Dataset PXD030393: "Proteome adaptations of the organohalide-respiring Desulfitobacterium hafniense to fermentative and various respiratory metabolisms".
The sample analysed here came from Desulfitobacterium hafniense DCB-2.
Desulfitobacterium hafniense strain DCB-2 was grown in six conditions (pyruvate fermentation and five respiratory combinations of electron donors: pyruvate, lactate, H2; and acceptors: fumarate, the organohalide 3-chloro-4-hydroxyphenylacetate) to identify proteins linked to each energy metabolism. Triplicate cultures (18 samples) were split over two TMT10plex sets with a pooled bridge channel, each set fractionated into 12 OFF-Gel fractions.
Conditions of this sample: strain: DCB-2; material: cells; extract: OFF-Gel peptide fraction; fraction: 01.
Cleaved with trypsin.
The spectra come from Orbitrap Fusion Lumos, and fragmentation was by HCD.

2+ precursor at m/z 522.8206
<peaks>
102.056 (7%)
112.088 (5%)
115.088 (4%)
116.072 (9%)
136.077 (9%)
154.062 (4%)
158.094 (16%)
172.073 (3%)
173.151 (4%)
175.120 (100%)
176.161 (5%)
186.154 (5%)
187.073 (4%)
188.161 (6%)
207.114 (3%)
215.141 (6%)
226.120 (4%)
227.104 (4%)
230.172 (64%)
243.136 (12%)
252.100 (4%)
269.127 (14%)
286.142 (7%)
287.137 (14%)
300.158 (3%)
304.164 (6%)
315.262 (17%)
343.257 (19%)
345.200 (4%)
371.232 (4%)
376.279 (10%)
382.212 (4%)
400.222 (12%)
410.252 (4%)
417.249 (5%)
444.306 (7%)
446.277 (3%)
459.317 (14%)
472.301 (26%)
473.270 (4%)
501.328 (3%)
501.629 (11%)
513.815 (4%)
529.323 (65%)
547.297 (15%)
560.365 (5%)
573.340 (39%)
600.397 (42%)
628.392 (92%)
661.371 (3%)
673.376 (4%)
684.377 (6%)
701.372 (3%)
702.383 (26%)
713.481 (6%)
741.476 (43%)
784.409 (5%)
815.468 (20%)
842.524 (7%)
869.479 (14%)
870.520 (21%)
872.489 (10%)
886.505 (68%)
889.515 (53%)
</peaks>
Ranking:
1) [+229.1629]-LEGVLER [99%]
Molecular formula: C43[13C]4H82N11[15N]O14 | Mass error: +8.5 ppm | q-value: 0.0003 | Protein: Protein O-D-mannosyltransferase (Dhaf_4667, B8FXR3) | Protein positions: 68-74 | Neutral mass: 1043.627 Da | Stretches of unproven order: none
Labelled peaks: {"175.12": "y_1+", "304.16": "y_2+", "417.25": "y_3+", "573.34": "y_5+", "702.38": "y_6+", "343.26": "b_1+", "472.30": "b_2+", "529.32": "b_3+", "628.39": "b_4+", "741.48": "b_5+", "870.52": "b_6+", "158.09": "y_1-NH3+", "287.14": "y_2-NH3+", "400.22": "y_3-NH3+", "684.38": "y_6-H2O+", "315.26": "a_1+", "444.31": "a_2+", "501.33": "a_3+", "600.40": "a_4+", "713.48": "a_5+", "842.52": "a_6+", "513.82": "p-H2O++", "187.07": "internal-EG", "215.14": "internal-LE-CO", "243.14": "internal-LE", "286.14": "internal-EGV", "102.06": "Imm-E", "112.09": "Imm-R-NH3", "230.17": "whole tag"}